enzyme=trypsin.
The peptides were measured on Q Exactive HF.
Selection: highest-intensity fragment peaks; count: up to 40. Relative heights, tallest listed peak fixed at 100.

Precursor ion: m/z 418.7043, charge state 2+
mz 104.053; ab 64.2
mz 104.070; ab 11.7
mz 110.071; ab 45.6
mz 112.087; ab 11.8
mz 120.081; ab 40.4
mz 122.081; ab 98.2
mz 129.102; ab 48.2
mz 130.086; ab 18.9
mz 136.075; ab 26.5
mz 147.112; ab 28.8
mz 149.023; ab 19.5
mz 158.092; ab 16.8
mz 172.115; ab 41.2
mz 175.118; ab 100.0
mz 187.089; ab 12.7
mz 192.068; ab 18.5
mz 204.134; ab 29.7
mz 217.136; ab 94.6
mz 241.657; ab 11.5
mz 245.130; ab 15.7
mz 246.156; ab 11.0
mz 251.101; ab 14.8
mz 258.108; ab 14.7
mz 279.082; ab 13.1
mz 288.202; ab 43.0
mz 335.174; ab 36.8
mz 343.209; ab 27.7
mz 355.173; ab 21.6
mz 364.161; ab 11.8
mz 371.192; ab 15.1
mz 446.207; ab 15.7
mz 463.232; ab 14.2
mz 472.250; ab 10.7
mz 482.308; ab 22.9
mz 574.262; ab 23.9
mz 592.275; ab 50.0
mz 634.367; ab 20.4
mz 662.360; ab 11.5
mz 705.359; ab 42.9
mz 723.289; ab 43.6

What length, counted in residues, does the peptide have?
Peptide length = 7 residues.

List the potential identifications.
MLEQMGK (confident)

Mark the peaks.
147.112 (y1); 204.134 (y2); 335.174 (y3); 463.232 (y4); 592.275 (y5); 705.359 (y6); 245.130 (b2); 129.102 (y1-H2O); 130.086 (y1-NH3); 446.207 (y4-NH3); 574.262 (y5-H2O); 217.136 (a2); 371.192 (int(LEQ)); 104.053 (immonium M)

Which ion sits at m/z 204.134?
The signal at m/z 204.134 corresponds to y2, namely the last 2 residues (GK), charge 1+.

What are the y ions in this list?
y1, y2, y3, y4, y5 and y6.

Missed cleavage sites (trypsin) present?
None were missed.